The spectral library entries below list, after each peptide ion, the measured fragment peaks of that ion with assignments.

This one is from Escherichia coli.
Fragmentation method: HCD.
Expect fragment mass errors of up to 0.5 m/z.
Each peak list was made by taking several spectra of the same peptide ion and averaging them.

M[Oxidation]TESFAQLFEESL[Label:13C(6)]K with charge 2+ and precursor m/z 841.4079
249.11  71 = b2; 259.11  15
261.11  13; 276.17  7
289.19  50; 314.16  10
342.22  8; 378.17  21 = b3
429.16  6; 431.30  100
432.33  36; 447.24  14 = b4-18
464.31  11 = y4-18; 546.27  25
594.33  7; 611.36  22 = y5
612.46  8 = y5 13C; 645.44  10
758.49  56 = y6; 853.48  14 = y7-18
871.54  27 = y7; 884.45  7
885.33  7; 982.58  21 = y8-17
999.55  21 = y8; 1070.61  48 = y9
1071.63  22 = y9 13C; 1166.64  7
1217.69  19 = y10; 1218.66  17 = y10 13C
1304.72  44 = y11; 1305.73  25 = y11 13C
1415.70  7 = y12-18; 1433.73  14 = y12
1489.65  10
Confidence: very high

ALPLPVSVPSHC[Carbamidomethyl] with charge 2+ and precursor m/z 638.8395
211.19  27; 244.13  7
282.22  27 = b3; 283.16  6
284.24  7; 311.24  11
312.14  8; 316.18  14 = y2
357.12  7; 383.19  8
395.24  6 = b4; 403.27  6 = y3
441.85  80 = y8^2; 468.30  6
500.23  84 = y4; 501.20  11 = y4 13C
510.59  9; 546.76  7 = y10^2
549.32  7; 563.32  6
575.36  9; 599.34  12 = y5
629.42  12; 630.48  7
674.41  7; 686.35  38 = y6
687.19  10 = y6 13C; 704.35  10
785.41  10 = y7; 786.40  6 = y7 13C
851.53  6; 852.57  10
858.52  7; 864.41  6 = y8-18
882.49  100 = y8; 883.45  37 = y8 13C
920.53  6; 974.56  7
1000.46  10; 1092.58  11 = y10
Confidence: very high

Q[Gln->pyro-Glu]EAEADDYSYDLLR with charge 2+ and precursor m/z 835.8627
136.03  21 = Y immonium; 175.09  23 = y1
187.02  18; 201.01  69
213.13  12 = a2; 229.04  12
272.13  16; 284.23  13 = a3
288.21  25 = y2; 312.10  32 = b3
386.94  17; 401.21  19 = y3
441.13  33 = b4; 512.17  24 = b5
516.30  20 = y4; 679.39  26 = y5
734.32  12; 766.35  52 = y6
780.45  15 = y13^2; 786.43  14
787.46  16; 809.89  16
814.29  12; 827.02  22 = parent-18^2
895.72  16; 929.45  71 = y7
930.28  14 = y7 13C; 933.95  12
987.71  12; 993.34  18
1024.48  15; 1044.46  57 = y8
1096.47  20; 1126.77  12
1159.53  100 = y9; 1212.49  14 = y10-18
1230.52  78 = y10; 1231.58  17 = y10 13C
1259.69  14; 1423.52  12
Confidence: very high